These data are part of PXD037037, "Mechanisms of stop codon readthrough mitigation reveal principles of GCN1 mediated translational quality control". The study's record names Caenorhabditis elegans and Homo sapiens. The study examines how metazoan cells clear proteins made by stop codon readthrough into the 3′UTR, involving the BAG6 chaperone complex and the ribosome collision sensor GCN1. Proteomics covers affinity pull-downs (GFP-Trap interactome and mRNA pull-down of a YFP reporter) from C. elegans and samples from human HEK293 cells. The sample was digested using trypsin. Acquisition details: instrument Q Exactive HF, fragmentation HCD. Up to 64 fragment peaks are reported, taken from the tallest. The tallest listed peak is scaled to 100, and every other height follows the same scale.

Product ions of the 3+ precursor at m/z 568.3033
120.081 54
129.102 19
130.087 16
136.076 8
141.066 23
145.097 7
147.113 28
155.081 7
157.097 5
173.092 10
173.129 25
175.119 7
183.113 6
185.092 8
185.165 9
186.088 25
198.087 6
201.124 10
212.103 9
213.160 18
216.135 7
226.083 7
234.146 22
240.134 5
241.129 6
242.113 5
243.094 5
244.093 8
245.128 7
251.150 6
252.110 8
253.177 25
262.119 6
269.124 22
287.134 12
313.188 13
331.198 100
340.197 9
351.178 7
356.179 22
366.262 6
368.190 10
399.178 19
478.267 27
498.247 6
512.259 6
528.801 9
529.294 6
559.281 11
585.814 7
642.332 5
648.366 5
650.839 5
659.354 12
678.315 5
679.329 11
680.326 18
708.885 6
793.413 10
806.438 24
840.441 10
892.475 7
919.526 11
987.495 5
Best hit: GGATVFNHLGTAVFPSK
ID confidence: confident, 99%
Modified residues: none; Formula: C78H119N21O22; Share of listed intensity explained: 67%; Organism: Caenorhabditis elegans; Neutral mass: 1701.888 Da
Fragment assignments: 331.198 (y3) | 120.081 (F immonium) | 147.113 (y1) | 478.267 (y4) | 173.129 (int(TV-28)) | 186.088 (b3) | 806.438 (y8) | 269.124 (b4-18) | 234.146 (y2) | 129.102 (y1-18) | 399.178 (int(FNH)) | 130.087 (y1-17) | 313.188 (y3-18) | 659.354 (y12(2+)) | 287.134 (b4) | 919.526 (y9) | 368.190 (b5-18) | 173.092 (int(AT)) | 201.124 (int(TV)) | 528.801 (y10(2+)) | 252.110 (int(NH)) | 185.092 (int(PS)) | 145.097 (int(AT-28)) | 155.081 (int(AT-18)) | 245.128 (int(FP)) | 216.135 (y2-18) | 585.814 (y11(2+)) | 251.150 (int(HL)) | 708.885 (y13(2+)) | 262.119 (int(FN)) | 183.113 (int(TV-18)) | 512.259 (int(FNHL)) | 498.247 (int(VFNH)) | 157.097 (y3-18(2+)) | 650.839 (y12-17(2+)) | 648.366 (y6)